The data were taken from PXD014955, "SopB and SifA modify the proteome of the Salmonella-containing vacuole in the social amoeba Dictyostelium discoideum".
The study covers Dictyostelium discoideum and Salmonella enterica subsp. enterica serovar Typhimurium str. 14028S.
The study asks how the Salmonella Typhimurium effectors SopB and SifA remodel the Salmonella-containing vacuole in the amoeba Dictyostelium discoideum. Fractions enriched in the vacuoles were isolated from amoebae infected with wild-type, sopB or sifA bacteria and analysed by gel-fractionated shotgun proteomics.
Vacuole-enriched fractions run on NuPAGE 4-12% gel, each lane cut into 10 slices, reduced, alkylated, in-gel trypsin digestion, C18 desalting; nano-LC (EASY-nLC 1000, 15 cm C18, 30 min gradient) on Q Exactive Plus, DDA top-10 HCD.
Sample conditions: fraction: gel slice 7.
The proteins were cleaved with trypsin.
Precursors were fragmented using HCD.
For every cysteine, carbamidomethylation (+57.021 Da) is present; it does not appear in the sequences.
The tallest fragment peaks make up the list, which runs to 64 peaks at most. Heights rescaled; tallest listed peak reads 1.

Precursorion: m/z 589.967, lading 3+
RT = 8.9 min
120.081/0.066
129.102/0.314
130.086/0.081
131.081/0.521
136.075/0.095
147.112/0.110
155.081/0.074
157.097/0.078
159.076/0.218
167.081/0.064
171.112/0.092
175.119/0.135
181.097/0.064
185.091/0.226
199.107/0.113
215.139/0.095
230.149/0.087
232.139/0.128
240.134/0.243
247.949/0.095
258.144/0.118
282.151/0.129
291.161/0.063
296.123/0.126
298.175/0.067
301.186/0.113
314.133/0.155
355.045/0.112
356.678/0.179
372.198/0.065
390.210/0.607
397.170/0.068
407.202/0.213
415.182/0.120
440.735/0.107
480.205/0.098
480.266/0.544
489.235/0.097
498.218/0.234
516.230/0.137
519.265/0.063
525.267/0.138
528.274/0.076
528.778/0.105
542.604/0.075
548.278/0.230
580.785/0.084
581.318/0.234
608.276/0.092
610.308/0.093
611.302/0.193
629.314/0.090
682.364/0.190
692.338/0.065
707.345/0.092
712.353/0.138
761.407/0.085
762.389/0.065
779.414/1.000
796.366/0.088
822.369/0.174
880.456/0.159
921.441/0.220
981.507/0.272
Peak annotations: 779.414 y7; 390.210 y7^2; 480.266 y4; 131.081 a2; 981.507 y9; 581.318 y5; 185.091 PS internal; 159.076 b2; 407.202 TPAH internal; 682.364 y6; 880.456 y8; 314.133 PSE internal; 516.230 PSETT internal; 175.119 y1; 282.151 y5-H2O^2; 296.123 PSE-H2O internal; 415.182 PSET internal; 199.107 TP internal; 440.735 y8^2; 215.139 TI internal; 171.112 TP-CO internal; 629.314 PSETTI internal; 761.407 y7-H2O; 157.097 PS-CO internal; 762.389 y7-NH3; 167.081 PS-H2O internal; 181.097 TP-H2O internal; 291.161 y5^2
Peptide matches:
* SAPSETTITTPTTPAHR 99%
Modified residues: none | Monoisotopic mass: 1766.8799 Da | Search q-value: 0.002 | Taxon: Dictyostelium discoideum | Neutral mass: 1766.879 Da